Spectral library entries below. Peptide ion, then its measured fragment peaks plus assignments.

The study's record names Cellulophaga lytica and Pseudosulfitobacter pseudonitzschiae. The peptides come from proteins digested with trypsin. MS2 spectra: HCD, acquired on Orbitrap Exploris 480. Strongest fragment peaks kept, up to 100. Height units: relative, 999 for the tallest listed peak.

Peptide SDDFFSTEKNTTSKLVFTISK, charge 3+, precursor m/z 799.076
120.081	301	F immonium
129.102	442	y1-H2O
130.086	101	y1-NH3
136.075	47	?
147.113	181	y1
157.060	93	?
175.071	123	a2
187.144	55	internal TI-CO
201.124	71	internal IS
203.066	243	b2
215.138	58	internal TI
216.135	143	y2-H2O
234.145	395	y2
235.107	142	internal FS
254.152	46	?
263.102	64	internal DF
267.149	61	?
268.165	51	?
272.160	52	?
285.156	71	?
300.081	53	b3-H2O
318.093	999	b3
347.228	88	y3
419.153	71	?
420.145	55	?
437.166	324	a4
447.151	68	b4-H2O
448.274	157	y4
465.161	295	b4
468.296	51	y8++
584.236	95	a5
595.344	243	y5
608.809	111	?
612.223	116	b5
636.336	308	?
644.348	77	?
692.866	62	?
693.375	121	y18+++
693.716	171	?
694.414	256	y6
717.352	53	?
731.720	166	y19+++
733.934	176	y13++
764.390	45	?
770.391	60	?
775.926	44	?
781.390	55	?
784.384	54	?
790.396	91	?
793.069	162	prec-H2O+++
794.881	55	?
807.499	269	y7
839.973	48	y15-H2O++
842.401	55	b15-H2O++
848.980	244	y15++
849.970	56	?
851.409	68	b15++
852.451	48	?
873.454	45	?
874.980	55	?
883.470	67	?
883.983	146	y16-NH3++
884.467	67	?
892.497	873	y16++
900.929	53	b16++
924.448	48	?
932.964	180	?
935.598	57	y8
957.026	52	y17-H2O++
957.509	94	y17-NH3++
966.029	683	y17++
967.475	78	?
968.456	76	?
974.486	107	b17++
977.488	70	?
1006.501	198	?
1015.989	55	b18-H2O++
1022.633	136	y9
1023.624	82	?
1025.497	60	?
1039.564	147	y18++
1040.546	72	?
1056.040	79	?
1056.523	62	?
1091.566	136	?
1092.054	54	?
1097.086	133	y19++
1097.574	192	?
1103.523	92	?
1123.652	55	y10
1125.546	49	?
1171.503	48	b10
1174.593	53	?
1200.597	85	?
1213.557	62	?
1216.596	118	?
1224.704	63	y11
1225.736	45	?
1271.650	137	?
1338.758	90	y12
Estimated confidence: confident, 99%

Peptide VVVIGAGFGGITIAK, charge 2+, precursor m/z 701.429
110.071	31	?
110.177	33	?
120.081	119	F immonium
122.742	17	?
129.102	124	y1-H2O
130.065	32	?
130.086	47	y1-NH3
136.076	167	?
147.113	114	y1
159.092	72	?
171.149	311	a2
175.119	21	?
183.149	24	?
185.165	177	internal VI-CO
187.144	19	?
199.144	689	b2
199.178	57	?
201.124	19	y2-NH3
207.113	18	?
213.160	81	internal VI
218.150	67	y2
227.176	27	?
234.145	25	?
244.108	25	?
253.190	58	?
258.145	50	?
260.197	100	?
267.151	44	?
270.181	56	internal VIG
282.181	33	?
295.144	32	?
298.213	486	b3
312.226	34	internal VVI
327.203	35	?
331.139	31	?
331.233	22	y3
341.216	32	internal VIGA
369.251	47	internal VVIG
383.303	41	a4
400.257	29	?
411.295	25	b4
426.269	31	?
432.284	131	y4
440.285	54	?
497.305	19	?
515.259	18	?
532.287	26	?
542.270	29	?
552.822	20	y12++
576.288	78	?
586.298	21	?
587.811	18	?
602.386	51	y6
628.344	47	?
643.319	33	?
659.410	155	y7
660.404	30	?
661.330	26	?
673.369	24	?
675.369	41	?
688.297	22	?
692.820	38	?
693.305	22	?
699.389	18	?
756.405	68	?
762.387	133	?
774.411	36	?
797.399	31	?
806.480	107	y8
827.437	20	?
845.460	23	?
863.499	363	y9
880.488	23	?
913.514	30	?
925.456	103	?
934.540	185	y10
945.477	19	?
970.899	31	?
973.536	20	?
991.558	999	y11
991.752	20	?
995.510	59	?
1001.487	57	?
1002.485	65	?
1030.597	54	?
1072.523	54	?
1101.559	21	?
1104.641	411	y12
1108.602	56	?
1141.626	116	?
1143.596	65	?
1144.667	32	?
1159.551	45	?
1174.594	20	?
1203.708	181	y13
1216.569	79	?
1228.644	20	?
1238.533	21	?
1254.687	26	?
1255.690	35	?
Estimated confidence: confident, 99%